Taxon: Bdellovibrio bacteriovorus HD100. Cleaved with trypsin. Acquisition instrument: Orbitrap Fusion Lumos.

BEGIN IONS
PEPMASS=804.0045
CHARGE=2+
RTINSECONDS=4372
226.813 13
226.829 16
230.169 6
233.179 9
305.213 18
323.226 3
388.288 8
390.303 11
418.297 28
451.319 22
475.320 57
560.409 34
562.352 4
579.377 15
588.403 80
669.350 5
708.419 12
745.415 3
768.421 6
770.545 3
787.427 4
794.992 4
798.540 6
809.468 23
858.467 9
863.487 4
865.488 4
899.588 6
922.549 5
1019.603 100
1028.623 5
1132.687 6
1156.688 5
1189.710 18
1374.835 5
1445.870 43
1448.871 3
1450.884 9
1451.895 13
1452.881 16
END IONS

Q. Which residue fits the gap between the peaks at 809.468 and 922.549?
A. The spacing comes out at 113.081. That corresponds to leucine or isoleucine (L/I), residue mass 113.084.

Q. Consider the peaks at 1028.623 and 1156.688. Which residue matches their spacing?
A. Gap of 128.065 observed, consistent with residue mass 128.059 for glutamine (Q).

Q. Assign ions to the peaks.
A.
451.32 y1
579.38 y2
708.42 y3
809.47 y4
922.55 y5
1019.60 y6
1132.69 y7
1189.71 y8
418.30 b1
475.32 b2
588.40 b3
798.54 b5
899.59 b6
1028.62 b7
1156.69 b8
562.35 y2-17
390.30 a1
560.41 a3
770.55 a5
794.99 p-18(2+)
305.21 tag ion

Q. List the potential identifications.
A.
- (+304.21)-LGIPLTEQK(+304.21) (almost certain)

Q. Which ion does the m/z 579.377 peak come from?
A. m/z 579.377 = y2; the last 2 residues (QK), charge 1+.

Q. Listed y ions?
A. y1, y2, y3, y4, y5, y6, y7 and y8.